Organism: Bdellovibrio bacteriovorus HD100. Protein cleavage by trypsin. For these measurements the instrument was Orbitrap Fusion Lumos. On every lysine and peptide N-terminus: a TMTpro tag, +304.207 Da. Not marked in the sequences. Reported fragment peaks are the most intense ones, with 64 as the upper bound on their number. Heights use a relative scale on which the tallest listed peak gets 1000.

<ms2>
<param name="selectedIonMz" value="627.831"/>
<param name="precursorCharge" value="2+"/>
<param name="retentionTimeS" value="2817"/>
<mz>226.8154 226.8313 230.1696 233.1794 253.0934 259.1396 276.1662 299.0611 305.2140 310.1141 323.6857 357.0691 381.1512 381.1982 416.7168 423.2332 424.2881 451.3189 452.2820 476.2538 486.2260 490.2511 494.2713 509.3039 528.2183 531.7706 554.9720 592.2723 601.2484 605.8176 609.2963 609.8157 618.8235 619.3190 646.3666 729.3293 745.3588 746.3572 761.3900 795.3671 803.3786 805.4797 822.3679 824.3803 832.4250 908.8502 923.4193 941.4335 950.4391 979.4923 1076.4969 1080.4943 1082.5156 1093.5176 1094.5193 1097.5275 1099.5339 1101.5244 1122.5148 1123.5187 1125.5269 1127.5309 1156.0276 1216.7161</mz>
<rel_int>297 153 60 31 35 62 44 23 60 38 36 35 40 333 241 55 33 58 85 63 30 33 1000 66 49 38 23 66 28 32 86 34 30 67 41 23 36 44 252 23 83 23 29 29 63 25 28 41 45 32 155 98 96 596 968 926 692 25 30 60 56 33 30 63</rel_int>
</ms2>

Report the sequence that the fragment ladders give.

The neutral mass calculated from the precursor m/z 627.831 and charge 2+ is 1253.647 Da.

From a start of water plus a proton (19.018), the y ions read from the C-terminal end:
y2 276.1662: +257.1484 = possibly R + T
y3 423.2332: +147.0670 = F
y4 494.2713: +71.0381 = A
y5 609.2963: +115.0250 = D
y6 746.3572: +137.0609 = H
y7 803.3786: +57.0214 = G
The whole peptide (MH+) lies 451.28 above the last y ion, matching F with the terminal +304.21

b series, N-terminal residue first, counted from a proton (1.007):
b1 452.2820: +451.2747 = F with the terminal +304.21
b2 509.3039: +57.0219 = G
b3 646.3666: +137.0627 = H
b4 761.3900: +115.0234 = D
b5 832.4250: +71.0350 = A
b6 979.4923: +147.0673 = F
From the final b ion to the whole peptide (MH+ minus water): 257.15 = possibly R + T

Sequence with mass gaps: FGHDAF[257.1484 Da].

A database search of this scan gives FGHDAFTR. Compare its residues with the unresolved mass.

TR weighs 257.149, for the gap of 257.1484.
Whole peptide: calculated 1253.648 Da, measured 1253.647.

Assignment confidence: very high, 99%
Explained peaks: 276.1662 y2+; 423.2332 y3+; 494.2713 y4+; 609.2963 y5+; 746.3572 y6+; 803.3786 y7+; 452.2820 b1+; 509.3039 b2+; 646.3666 b3+; 761.3900 b4+; 381.1982 b4++; 832.4250 b5+; 416.7168 b5++; 979.4923 b6+; 490.2511 b6++; 259.1396 y2-NH3+; 592.2723 y5-NH3+; 729.3293 y6-NH3+; 531.7706 b7-H2O++; 424.2881 a1+; 618.8235 precursor-H2O++; 619.3190 precursor-NH3++; 310.1141 internal-GHD; 381.1512 internal-GHDA; 305.2140 cleaved tag